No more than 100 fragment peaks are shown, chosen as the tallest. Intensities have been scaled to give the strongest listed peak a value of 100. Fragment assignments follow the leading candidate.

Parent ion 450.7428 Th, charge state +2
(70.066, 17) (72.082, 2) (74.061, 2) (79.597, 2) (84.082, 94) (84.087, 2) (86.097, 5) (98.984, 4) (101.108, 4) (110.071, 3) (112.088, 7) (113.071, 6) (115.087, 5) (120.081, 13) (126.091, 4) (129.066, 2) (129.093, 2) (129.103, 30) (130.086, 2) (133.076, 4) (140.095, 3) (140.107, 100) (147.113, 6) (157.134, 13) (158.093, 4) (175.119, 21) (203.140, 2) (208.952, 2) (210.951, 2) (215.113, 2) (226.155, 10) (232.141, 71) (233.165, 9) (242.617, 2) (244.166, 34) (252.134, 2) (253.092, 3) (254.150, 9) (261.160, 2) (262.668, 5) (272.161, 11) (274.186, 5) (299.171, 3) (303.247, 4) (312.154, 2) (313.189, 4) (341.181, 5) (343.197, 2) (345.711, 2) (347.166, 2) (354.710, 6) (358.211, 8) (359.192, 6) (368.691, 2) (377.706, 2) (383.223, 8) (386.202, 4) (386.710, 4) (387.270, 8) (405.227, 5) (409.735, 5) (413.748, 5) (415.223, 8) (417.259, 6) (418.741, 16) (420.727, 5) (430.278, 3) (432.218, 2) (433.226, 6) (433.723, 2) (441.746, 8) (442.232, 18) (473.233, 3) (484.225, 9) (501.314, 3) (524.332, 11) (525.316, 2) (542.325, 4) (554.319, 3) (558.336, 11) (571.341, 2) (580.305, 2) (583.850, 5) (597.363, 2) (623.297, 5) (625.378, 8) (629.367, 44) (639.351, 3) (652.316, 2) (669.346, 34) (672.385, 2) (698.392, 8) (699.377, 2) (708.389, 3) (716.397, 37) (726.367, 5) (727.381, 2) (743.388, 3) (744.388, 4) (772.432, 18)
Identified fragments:
* 175.12 = y1
* 232.14 = y2
* 347.17 = y3
* 484.23 = y4
* 242.62 = y4^2
* 261.16 = b2
* 417.26 = b3
* 554.32 = b4
* 669.35 = b5
* 726.37 = b6
* 158.09 = y1-17
* 215.11 = y2-17
* 623.30 = y5-17
* 312.15 = y5-17^2
* 368.69 = y6-17^2
* 652.32 = b5-17
* 233.17 = a2
* 442.23 = prec-17^2
* 86.10 = imm L/I
* 110.07 = imm H
* 112.09 = imm R-17
* 120.08 = imm F
Assignment: FLRHDGR, fairly high
Error: -1.7 ppm
Intensity explained: 25%
Bond coverage: 5 of 6
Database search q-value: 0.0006
Protein match: Fascin (FSCN1, Q16658)
Residues: 195-201
Protein's organism: Homo sapiens
Stretches of unproven order: F1-L2

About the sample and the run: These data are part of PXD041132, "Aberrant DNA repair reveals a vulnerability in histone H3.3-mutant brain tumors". The sample originates from Homo sapiens. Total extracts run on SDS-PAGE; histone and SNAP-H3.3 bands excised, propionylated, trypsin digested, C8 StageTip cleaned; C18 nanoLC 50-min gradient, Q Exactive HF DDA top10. The sample: strain: U2OS; material: cells (histone gel bands from total extract). Proteins were subjected to digestion with trypsin. Acquisition details: instrument Q Exactive HF, fragmentation HCD.